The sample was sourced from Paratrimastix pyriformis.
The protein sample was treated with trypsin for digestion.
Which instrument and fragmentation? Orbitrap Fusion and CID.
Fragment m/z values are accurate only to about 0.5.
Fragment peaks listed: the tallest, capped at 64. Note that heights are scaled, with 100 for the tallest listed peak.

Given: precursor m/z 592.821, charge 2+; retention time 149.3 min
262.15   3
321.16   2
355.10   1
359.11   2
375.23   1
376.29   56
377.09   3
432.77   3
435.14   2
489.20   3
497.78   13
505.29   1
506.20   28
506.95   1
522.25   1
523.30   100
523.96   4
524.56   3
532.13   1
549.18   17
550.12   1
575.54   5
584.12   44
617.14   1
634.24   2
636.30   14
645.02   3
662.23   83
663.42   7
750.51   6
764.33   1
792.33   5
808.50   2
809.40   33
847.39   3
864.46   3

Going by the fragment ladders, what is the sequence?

The precursor at m/z 592.821 with charge 2+ has a neutral mass of 1183.627 Da.

The y ions, taken from the C-terminus, build up from water plus a proton (19.018):
y1 376.29: +357.27 = K(+229.16)
y2 523.30: +147.01 = F
y3 636.30: +113.00 = L/I
y4 750.51: +114.21 = N
y5 864.46: +113.95 = N
Step from the last y ion to MH+: 320.17 = perhaps C(+57.02) + C(+57.02)

Reading from the N-terminal end, the b series starts at a proton (1.007):
b(n) 435.14: +434.13 = a gap, left open
b(n) 549.18: +114.04 = N
b(n) 662.23: +113.05 = L/I
b(n) 809.40: +147.17 = F
End of the b ladder to MH+ - H2O: 357.22 = K(+229.16)

Reading, N- to C-terminus: [320.17 Da]NNLFK[+229.1629] (unresolved stretches are given as masses). I and L are not distinguished.

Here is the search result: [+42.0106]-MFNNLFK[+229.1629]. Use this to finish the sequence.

The gap of 320.17 is [+42.0106]-MF, calculated 320.119.
The peptide's calculated mass is 1183.626 Da.

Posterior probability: 99%
Explained peaks: 376.29 = y1 | 377.09 = y1 M+1 | 432.77 = y5^2 | 435.14 = b3 | 497.78 = y6-NH3^2 or y6-H2O^2 | 506.20 = y6^2 or y2-NH3 | 523.30 = y2 | 549.18 = b4 | 550.12 = b4 M+1 | 584.12 = prec-H2O^2 | 634.24 = a5 | 636.30 = y3 | 662.23 = b5 | 663.42 = b5 M+1 | 750.51 = y4 | 792.33 = b6-NH3 | 809.40 = b6 | 847.39 = y5-NH3 | 864.46 = y5